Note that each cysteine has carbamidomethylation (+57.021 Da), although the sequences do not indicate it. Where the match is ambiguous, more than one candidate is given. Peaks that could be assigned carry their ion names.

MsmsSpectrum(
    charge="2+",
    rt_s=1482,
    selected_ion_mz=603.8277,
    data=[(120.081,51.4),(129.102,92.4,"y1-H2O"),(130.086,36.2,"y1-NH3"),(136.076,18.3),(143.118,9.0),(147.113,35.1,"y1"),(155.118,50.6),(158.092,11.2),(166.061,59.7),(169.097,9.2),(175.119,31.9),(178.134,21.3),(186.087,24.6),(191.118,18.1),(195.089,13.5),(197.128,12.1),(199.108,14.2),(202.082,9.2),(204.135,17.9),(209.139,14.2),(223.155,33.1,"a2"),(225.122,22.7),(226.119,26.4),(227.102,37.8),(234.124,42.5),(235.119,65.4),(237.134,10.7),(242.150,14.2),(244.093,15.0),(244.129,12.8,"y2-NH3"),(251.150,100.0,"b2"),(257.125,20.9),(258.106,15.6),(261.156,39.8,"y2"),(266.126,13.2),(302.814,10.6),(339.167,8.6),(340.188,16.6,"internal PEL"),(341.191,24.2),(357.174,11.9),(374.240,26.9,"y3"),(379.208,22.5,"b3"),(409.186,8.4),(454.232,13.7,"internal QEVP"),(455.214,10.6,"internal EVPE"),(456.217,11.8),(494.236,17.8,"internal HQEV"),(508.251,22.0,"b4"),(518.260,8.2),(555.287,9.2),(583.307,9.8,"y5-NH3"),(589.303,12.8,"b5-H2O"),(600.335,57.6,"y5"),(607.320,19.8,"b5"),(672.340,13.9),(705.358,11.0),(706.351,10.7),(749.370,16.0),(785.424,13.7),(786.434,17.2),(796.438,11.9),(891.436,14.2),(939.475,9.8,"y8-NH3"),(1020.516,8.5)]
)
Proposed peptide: LHQEVPELNK (confidence 0.99)
Modifications: none
Monoisotopic mass: 1205.6404 Da
Share of listed intensity explained: 40%
Bonds covered: 7 of 9
Source protein: Thiol:disulfide interchange protein (dsbC, B4F0M9)
Organism: Proteus mirabilis
Measured neutral mass: 1205.641 Da
Order taken from the database: L1-H2, P6-E7

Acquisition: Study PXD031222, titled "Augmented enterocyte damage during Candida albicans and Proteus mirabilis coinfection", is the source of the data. Species in the dataset: Candida albicans and Proteus mirabilis HI4320. Sample conditions: strain: HI4320; medium: KBM cell culture medium; treatment: none (unconditioned medium); time: 5 h. Protease: trypsin. Note that the instrument was Q Exactive HF.